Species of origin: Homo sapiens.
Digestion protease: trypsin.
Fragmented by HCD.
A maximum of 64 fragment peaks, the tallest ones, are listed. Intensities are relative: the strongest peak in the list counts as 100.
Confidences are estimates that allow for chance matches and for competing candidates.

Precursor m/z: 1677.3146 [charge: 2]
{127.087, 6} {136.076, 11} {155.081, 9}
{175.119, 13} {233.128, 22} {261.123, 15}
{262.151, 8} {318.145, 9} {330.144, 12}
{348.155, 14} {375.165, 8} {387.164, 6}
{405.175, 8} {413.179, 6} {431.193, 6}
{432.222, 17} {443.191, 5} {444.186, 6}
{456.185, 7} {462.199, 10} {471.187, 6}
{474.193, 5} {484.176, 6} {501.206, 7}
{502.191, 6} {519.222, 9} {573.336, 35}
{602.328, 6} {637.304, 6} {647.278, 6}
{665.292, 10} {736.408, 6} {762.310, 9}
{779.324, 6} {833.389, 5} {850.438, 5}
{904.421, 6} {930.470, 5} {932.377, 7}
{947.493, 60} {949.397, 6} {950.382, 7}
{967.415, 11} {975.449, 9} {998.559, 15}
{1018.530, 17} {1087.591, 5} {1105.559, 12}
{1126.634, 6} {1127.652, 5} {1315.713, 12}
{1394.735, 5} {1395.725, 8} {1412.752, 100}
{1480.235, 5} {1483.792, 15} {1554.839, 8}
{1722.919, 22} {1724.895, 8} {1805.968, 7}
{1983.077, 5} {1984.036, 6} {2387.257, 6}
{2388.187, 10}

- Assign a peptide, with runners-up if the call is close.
  GPYSNPYSTPYSGPYPAAAPPLSAPNYPTISR
Posterior probability: 99%

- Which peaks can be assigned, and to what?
  y1+ = 175.12, y2+ = 262.15, y5+ = 573.34, y7+ = 850.44, y8+ = 947.49, y9+ = 1018.53, y10+ = 1105.56, y12+ = 1315.71, y13+ = 1412.75, y14+ = 1483.79, y15+ = 1554.84, y17+ = 1722.92, b2+ = 155.08, b3+ = 318.15, b4+ = 405.18, b5+ = 519.22, b9+ = 967.42, y8-NH3+ = 930.47, y13-H2O+ = 1394.74, y13-NH3+ = 1395.73, b4-H2O+ = 387.16, b5-H2O+ = 501.21, b5-NH3+ = 502.19, b7-NH3+ = 762.31, b9-H2O+ = 949.40, b9-NH3+ = 950.38, a2+ = 127.09, internal PY-CO = 233.13, internal PY = 261.12, internal PYS-H2O = 330.14, internal PYS = 348.16, internal NPY = 375.17, internal PYSN = 462.20, internal PYSGPY = 665.29, immonium Y = 136.08

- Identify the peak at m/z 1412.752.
  Assignment for m/z 1412.752: y13+, i.e. the last 13 residues (PPLSAPNYPTISR), charge 1+.